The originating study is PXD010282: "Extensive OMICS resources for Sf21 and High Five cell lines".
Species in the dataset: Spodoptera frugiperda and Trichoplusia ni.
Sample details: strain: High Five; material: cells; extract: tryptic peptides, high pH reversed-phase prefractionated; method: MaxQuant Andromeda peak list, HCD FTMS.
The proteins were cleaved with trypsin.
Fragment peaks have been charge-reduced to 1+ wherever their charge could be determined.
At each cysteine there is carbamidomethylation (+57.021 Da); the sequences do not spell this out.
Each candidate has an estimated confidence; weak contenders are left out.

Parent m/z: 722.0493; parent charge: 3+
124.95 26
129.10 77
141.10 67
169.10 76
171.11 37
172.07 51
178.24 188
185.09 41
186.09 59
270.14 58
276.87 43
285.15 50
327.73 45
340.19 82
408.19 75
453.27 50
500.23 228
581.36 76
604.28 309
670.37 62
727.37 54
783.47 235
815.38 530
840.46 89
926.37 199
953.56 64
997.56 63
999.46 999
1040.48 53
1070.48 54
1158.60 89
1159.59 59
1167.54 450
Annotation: y5 at 604.28 | y7 at 815.38 | y7^2 at 408.19 | y9 at 999.46 | y9^2 at 500.23 | y10 at 1070.48 | y11 at 1167.54 | b6 at 670.37 | b7 at 783.47 | y1-H2O at 129.10 | b2-H2O at 185.09 | internal-PA-CO at 141.10 | internal-PA at 169.10 | internal-TPA at 270.14 | internal-PIE at 340.19 | internal-PIEI at 453.27
Shortlist:
- TTKPIEIITPAPSPNPCEAK (prob. 90%)
PTMs: only the fixed ones; Chemical formula: C95H158N24O31S; Explained intensity: 73%; Source protein: Ice-structuring glycoprotein-like isoform X1 (LOC113507722, A0A7E5WZZ1); Species: Trichoplusia ni; Precursor neutral mass: 2163.126 Da